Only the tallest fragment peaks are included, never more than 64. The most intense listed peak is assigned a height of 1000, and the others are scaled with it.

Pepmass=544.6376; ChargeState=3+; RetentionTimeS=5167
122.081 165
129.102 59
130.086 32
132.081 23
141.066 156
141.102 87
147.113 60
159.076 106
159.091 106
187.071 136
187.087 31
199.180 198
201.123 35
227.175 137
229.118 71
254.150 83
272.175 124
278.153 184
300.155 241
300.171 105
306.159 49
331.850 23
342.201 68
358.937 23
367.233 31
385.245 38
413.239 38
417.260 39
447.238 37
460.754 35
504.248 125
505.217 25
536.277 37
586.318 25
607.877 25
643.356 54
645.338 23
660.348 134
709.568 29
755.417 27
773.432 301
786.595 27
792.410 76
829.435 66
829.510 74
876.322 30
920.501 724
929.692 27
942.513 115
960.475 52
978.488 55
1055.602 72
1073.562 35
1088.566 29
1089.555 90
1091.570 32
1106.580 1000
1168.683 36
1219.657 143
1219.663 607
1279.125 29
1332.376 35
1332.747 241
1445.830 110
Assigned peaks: 147.113 = y1 | 278.153 = y2 | 504.248 = y4 | 660.348 = y5 | 773.432 = y6 | 920.501 = y7 | 460.754 = y7++ | 1106.580 = y8 | 1219.663 = y9 | 1332.747 = y10 | 1445.830 = y11 | 187.071 = b2 | 300.155 = b3 | 413.239 = b4 | 129.102 = y1-H2O | 130.086 = y1-NH3 | 755.417 = y6-H2O | 1088.566 = y8-H2O | 1089.555 = y8-NH3 | 159.076 = a2 | 385.245 = a4 | 199.180 = int LL-CO | 201.123 = int DL-CO | 227.175 = int LL | 229.118 = int DL | 272.175 = int LW-CO | 300.171 = int LW | 342.201 = int DLL | 417.260 = int FLR | 447.238 = int LWF | 159.091 = immonium W
Top candidate: ADLLLWFLRPEMK
Assignment confidence: firm
Elemental formula: C78H122N18O18S
Mass error: +0.3 ppm
Source protein: Coproheme decarboxylase (chdC, Q99W24)
Position in protein: 68-80
Observed mass: 1630.891 Da

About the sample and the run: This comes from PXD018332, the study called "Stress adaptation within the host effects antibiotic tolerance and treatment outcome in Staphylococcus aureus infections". The origin of the sample is Staphylococcus aureus. Conditions of this sample: extract: insoluble protein fraction, trypsin digest. The enzyme used for digestion was trypsin. Source instrument: Q Exactive.